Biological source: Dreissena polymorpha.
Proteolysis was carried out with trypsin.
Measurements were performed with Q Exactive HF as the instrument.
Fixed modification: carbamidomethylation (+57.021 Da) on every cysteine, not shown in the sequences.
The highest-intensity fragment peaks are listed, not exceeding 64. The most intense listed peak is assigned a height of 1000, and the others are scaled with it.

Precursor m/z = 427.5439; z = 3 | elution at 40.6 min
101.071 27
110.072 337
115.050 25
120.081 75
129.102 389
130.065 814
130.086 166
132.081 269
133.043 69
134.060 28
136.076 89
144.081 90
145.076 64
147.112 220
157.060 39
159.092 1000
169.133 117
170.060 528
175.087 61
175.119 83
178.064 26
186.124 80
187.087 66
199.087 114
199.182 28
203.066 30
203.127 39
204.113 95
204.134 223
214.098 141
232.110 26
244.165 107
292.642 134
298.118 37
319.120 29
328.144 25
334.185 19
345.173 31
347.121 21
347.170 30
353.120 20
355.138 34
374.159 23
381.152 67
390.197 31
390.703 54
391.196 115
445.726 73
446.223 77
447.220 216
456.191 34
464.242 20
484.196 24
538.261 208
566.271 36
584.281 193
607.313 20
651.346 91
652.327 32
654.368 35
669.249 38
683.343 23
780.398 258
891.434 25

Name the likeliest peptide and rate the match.
WWQPVHGGEGK
Confidence in the match: confident

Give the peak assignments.
147.112: y1
204.134: y2
390.197: y4
447.220: y5
584.281: y6
292.642: y6++
683.343: y7
780.398: y8
390.703: y8++
891.434: b7
446.223: b7++
129.102: y1-H2O
130.086: y1-NH3
186.124: y2-H2O
187.087: y4-NH3++
566.271: y6-H2O
445.726: y9-H2O++
484.196: b3-NH3
345.173: a2
115.050: int GG
334.185: int PVH
381.152: int HGGE
101.071: imm Q
110.072: imm H
159.092: imm W

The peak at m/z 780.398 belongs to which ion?
m/z 780.398 corresponds to y8, i.e. the last 8 residues (PVHGGEGK), charge 1+.